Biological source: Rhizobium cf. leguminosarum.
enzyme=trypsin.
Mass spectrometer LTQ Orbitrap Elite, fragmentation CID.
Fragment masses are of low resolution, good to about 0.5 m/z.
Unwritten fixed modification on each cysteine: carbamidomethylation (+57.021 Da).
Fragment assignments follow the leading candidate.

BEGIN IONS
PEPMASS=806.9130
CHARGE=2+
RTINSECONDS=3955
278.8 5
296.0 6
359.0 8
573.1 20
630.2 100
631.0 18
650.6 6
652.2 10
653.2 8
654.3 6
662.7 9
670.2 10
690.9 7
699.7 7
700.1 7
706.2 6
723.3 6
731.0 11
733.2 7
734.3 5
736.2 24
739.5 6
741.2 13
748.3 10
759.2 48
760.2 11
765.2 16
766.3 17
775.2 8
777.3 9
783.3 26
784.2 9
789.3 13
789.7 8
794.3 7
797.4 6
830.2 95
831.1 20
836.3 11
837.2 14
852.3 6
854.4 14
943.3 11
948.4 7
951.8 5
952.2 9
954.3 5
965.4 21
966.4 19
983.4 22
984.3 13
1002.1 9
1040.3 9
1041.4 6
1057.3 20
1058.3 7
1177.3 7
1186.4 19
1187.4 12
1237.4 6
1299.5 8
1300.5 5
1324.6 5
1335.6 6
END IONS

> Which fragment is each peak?
573.1 = y5, 630.2 = y6 +G, 759.2 = y7 +E, 830.2 = y8 +A, 943.3 = y9 +I, 1057.3 = y10 +N, 1186.4 = y11 +E, 1299.5 = y12 +L, 699.7 = y13 2+ +V, 670.2 = b6, 783.3 = b7 +I, 854.4 = b8 +A, 983.4 = b9 +E, 296.0 = b3-H2O, 652.2 = b6-H2O, 765.2 = b7-H2O, 766.3 = b7-NH3, 836.3 = b8-H2O, 965.4 = b9-H2O, 741.2 = y7-H2O or y14-H2O 2+, 1040.3 = y10-NH3 or b10, 631.0 = y6 isotope, 760.2 = y7 isotope, 784.2 = b7 isotope, 831.1 = y8 isotope, 984.3 = b9 isotope, 1058.3 = y10 isotope, 1187.4 = y11 isotope, 1300.5 = y12 isotope

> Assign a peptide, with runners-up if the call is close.
1. ITVLENIAEGPDADR - 99%

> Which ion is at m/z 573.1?
Ion: y5. m/z: 573.1. Corresponds to the last 5 residues (PDADR), charge 1+.